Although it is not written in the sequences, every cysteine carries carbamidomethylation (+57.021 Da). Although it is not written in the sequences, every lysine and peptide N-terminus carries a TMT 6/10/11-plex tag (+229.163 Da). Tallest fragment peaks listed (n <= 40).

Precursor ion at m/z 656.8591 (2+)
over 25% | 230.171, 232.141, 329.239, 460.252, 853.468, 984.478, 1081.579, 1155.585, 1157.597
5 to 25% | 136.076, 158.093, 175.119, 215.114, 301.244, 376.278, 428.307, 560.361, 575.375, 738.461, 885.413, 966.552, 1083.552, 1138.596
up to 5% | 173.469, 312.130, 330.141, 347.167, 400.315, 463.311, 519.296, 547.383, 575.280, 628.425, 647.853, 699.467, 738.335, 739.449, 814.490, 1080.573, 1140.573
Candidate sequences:
  VVFYDLN(+0.98)GR [99%]
Modifications: deamidation on N7; Precursor mass error: +0.8 ppm; From protein: Intraflagellar transport protein 172 (IFT172, Q5DM57); Taxon: Chlamydomonas reinhardtii; Precursor neutral mass: 1311.704 Da; Order taken from the database: none
Fragment matches:
175.119 → y1+
232.141 → y2+
347.167 → y3+
460.252 → y4+
575.280 → y5+
885.413 → y7+
984.478 → y8+
329.239 → b1+
428.307 → b2+
575.375 → b3+
853.468 → b5+
966.552 → b6+
1081.579 → b7+
1138.596 → b8+
158.093 → y1-NH3+
215.114 → y2-NH3+
330.141 → y3-NH3+
301.244 → a1+
400.315 → a2+
547.383 → a3+
647.853 → precursor-H2O++
136.076 → imm Y
230.171 → tag ion

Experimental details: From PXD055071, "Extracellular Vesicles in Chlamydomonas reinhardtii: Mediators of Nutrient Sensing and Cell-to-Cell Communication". The sample derives from Chlamydomonas reinhardtii. Digested with trypsin. Instrument: Orbitrap Fusion; fragmentation: HCD.